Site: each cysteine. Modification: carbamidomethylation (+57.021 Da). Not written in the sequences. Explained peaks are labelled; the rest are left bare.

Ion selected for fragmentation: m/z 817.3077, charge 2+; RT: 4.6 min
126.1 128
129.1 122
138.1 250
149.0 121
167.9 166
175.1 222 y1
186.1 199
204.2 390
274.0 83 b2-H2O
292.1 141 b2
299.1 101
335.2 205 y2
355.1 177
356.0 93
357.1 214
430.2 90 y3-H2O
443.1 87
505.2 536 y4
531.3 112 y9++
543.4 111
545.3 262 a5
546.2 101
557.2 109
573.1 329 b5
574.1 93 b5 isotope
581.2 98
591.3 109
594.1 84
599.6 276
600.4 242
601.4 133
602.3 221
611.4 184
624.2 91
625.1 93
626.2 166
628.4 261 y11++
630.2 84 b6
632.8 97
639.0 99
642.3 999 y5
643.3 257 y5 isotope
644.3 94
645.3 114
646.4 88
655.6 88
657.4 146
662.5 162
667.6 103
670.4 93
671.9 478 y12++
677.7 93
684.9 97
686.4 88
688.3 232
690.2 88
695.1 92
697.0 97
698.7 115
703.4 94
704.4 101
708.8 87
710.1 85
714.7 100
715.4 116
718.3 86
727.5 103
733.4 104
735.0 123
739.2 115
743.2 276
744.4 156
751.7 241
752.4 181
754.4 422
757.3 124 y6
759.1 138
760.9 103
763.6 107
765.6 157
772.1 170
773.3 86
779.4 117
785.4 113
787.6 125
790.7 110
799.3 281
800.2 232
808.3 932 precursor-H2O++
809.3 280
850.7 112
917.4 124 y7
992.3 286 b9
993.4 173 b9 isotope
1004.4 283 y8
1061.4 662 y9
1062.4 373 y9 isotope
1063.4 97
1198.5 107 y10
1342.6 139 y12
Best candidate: MCSGHGSCDHGICR, probability 99%
Mass error: -0.3 ppm | Share of listed intensity explained: 41% | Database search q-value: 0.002 | Protein match: Reelin (RELN, P78509) | Position in protein: 1036-1049 | Species: Homo sapiens

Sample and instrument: Organism of origin: Homo sapiens. Protease for the digest: trypsin. Instrument = Orbitrap Fusion Lumos; fragmentation = HCD. Low-resolution MS/MS; allow 0.5 m/z on fragment masses.